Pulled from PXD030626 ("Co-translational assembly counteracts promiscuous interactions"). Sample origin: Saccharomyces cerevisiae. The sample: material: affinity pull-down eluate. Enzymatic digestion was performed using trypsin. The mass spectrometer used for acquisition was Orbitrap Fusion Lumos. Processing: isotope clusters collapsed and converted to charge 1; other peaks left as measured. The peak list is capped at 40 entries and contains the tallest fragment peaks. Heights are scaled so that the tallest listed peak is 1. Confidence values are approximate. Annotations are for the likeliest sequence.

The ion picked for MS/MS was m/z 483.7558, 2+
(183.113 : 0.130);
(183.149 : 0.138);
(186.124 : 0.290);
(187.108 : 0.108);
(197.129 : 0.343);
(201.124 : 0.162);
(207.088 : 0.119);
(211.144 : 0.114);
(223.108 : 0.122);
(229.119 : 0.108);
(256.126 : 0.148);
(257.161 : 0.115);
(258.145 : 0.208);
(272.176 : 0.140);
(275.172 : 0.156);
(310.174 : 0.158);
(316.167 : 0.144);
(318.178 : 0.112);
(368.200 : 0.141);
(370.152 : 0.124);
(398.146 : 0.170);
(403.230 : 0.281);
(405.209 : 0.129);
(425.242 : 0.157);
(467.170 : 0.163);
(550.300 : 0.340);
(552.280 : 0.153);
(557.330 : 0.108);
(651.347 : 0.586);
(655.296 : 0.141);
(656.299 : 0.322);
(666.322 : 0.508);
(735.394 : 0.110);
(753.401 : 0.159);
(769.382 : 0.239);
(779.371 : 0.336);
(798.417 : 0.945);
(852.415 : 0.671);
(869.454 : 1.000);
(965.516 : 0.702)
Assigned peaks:
mz,ion
869.454,y8+
798.417,y7+
651.347,y6+
550.300,y5+
403.230,y4+
258.145,y2-NH3+
275.172,y2+
316.167,b3+
257.161,y2-H2O+
Best match: PAFTFGAQK [almost certain]
Modifications: none | Formula: C46H67N11O12 | Precursor mass error: -0.0 ppm | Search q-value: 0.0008 | From protein: Nucleoporin NSP1 (NSP1, P14907) | Protein positions: 586-594 | Observed mass: 965.497 Da